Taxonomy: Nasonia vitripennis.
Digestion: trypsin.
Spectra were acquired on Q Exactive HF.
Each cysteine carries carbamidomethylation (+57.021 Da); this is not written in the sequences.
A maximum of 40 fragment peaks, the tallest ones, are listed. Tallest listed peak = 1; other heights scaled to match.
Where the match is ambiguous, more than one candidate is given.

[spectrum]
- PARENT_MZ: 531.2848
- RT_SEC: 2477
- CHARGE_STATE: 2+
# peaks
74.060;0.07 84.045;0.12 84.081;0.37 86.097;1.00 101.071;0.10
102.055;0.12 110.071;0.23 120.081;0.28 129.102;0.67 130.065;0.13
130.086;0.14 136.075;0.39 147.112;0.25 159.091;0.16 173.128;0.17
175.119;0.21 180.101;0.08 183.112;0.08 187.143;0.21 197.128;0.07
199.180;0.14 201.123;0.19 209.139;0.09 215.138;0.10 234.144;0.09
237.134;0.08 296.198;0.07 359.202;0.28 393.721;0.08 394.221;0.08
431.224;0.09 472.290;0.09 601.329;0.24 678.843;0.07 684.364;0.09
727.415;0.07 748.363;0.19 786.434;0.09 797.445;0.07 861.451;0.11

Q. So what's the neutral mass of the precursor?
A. The expression (m/z − 1.00728) × 2 evaluates to 1060.555 Da.

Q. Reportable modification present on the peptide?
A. Yes. To report: oxidation on M4.

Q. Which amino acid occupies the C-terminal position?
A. R, that is, arginine.

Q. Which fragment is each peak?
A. 175.119 -> y(1); 359.202 -> y(3); 472.290 -> y(4); 601.329 -> y(5); 748.363 -> y(6); 861.451 -> y(7); 431.224 -> y(7)^2; 201.123 -> b(2); 684.364 -> y(6)-64; 797.445 -> y(7)-64; 183.112 -> b(2)-18; 296.198 -> b(3)-18; 173.128 -> a(2); 74.060 -> Imm-T; 84.045 -> Imm-E-18; 86.097 -> Imm-L/I; 102.055 -> Imm-E

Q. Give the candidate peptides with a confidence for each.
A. VTLM[Oxidation]EIPSR
Chance of being right: 99%

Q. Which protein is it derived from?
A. Eukaryotic translation initiation factor 3 subunit B (A0A7M7GFP2), residues 367 to 375.

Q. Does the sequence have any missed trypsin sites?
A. No missed cleavages.

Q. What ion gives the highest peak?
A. The ion observed at m/z 86.097 is Imm-L/I. It represents the immonium ion of leucine or isoleucine.